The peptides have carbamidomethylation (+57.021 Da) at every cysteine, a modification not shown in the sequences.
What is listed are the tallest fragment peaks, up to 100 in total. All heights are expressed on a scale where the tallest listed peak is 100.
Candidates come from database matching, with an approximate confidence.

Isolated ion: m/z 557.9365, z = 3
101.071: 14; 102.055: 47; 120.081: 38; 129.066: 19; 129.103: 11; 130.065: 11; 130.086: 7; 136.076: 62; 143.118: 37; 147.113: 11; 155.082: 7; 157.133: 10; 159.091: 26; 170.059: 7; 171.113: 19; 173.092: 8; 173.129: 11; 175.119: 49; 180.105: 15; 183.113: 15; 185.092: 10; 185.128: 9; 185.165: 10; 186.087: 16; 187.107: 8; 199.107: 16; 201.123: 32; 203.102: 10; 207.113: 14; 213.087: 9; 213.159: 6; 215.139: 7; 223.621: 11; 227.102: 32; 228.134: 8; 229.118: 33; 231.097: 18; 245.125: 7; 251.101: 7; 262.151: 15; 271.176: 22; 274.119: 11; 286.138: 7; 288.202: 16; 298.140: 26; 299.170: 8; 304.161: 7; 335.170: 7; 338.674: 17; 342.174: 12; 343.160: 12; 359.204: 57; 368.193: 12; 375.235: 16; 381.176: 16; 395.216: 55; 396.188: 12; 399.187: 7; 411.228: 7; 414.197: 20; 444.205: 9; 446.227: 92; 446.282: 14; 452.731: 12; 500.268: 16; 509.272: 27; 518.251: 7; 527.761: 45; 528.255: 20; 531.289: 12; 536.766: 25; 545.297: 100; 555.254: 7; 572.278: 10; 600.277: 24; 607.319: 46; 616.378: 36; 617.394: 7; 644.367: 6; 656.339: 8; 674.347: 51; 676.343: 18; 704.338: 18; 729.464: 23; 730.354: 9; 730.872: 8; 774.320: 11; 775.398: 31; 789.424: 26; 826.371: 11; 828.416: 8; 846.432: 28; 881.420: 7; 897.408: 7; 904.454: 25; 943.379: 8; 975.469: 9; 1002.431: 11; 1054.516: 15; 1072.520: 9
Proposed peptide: AGGLDWPEATEVSPSR (99%)
PTMs: none
Precursor error: -1.4 ppm
From protein: Plakophilin-3 (PKP3, Q9Y446)
Protein positions: 226-241
Species: Homo sapiens
Order not shown by the fragments: A1-G2, E11-V12
Peak assignments:
- 175.119: y1+
- 262.151: y2+
- 359.204: y3+
- 180.105: y3++
- 223.621: y4++
- 674.347: y6+
- 775.398: y7+
- 846.432: y8+
- 975.469: y9+
- 1072.520: y10+
- 536.766: y10++
- 129.066: b2+
- 186.087: b3+
- 299.170: b4+
- 414.197: b5+
- 600.277: b6+
- 826.371: b8+
- 897.408: b9+
- 245.125: y2-NH3+
- 342.174: y3-NH3+
- 656.339: y6-H2O+
- 828.416: y8-H2O+
- 1054.516: y10-H2O+
- 527.761: y10-H2O++
- 528.255: y10-NH3++
- 396.188: b5-H2O+
- 101.071: a2+
- 271.176: a4+
- 572.278: a6+
- 228.134: internal GGL
- 286.138: internal GLD
- 298.140: internal PEA
- 343.160: internal GGLD
- 399.187: internal PEAT
- 102.055: E immonium
- 159.091: W immonium

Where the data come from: The biological source of the sample is Homo sapiens. For digestion, trypsin was used. Fragmentation type: HCD.